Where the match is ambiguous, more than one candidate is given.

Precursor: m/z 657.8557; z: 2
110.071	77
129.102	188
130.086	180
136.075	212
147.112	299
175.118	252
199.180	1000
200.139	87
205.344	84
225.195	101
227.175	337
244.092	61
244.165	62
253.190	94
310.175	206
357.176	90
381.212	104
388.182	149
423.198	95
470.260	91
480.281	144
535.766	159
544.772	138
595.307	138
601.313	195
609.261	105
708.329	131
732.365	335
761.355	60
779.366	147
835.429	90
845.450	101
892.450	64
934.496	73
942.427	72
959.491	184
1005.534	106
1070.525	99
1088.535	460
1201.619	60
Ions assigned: y1 = 147.11, y2 = 310.18, y3 = 381.21, y4 = 480.28, y5 = 595.31, y6 = 732.37, y7 = 845.45, y8 = 959.49, y9 = 1088.54, y9(2+) = 544.77, y10 = 1201.62, y10(2+) = 601.31, b2 = 227.18, b4 = 470.26, b7 = 835.43, b8 = 934.50, b9 = 1005.53, y1-H2O = 129.10, y1-NH3 = 130.09, y9-H2O = 1070.53, y9-H2O(2+) = 535.77, a2 = 199.18, int(EN) = 244.09, int(IEN) = 357.18, int(HDVA) = 423.20, H immonium = 110.07, Y immonium = 136.08
Proposed peptide: IIENLHDVAYK
Confidence in the match: near certain
Modified residues: none
Monoisotopic mass: 1313.6980 Da
Precursor error: -0.8 ppm
Backbone bonds with an ion: 10 of 10
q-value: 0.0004
Organism: Mus musculus
Order taken from the database: none

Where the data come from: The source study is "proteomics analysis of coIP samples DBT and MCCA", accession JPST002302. This one is from Mus musculus. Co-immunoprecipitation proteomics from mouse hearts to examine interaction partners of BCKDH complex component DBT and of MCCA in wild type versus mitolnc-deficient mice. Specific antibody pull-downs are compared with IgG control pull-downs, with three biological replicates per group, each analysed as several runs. Experimental condition: genotype: wild type; treatment: anti-MCCA antibody pull-down. Peptides were generated by digestion with trypsin. Tandem mass spectra were obtained on Q Exactive by means of HCD fragmentation.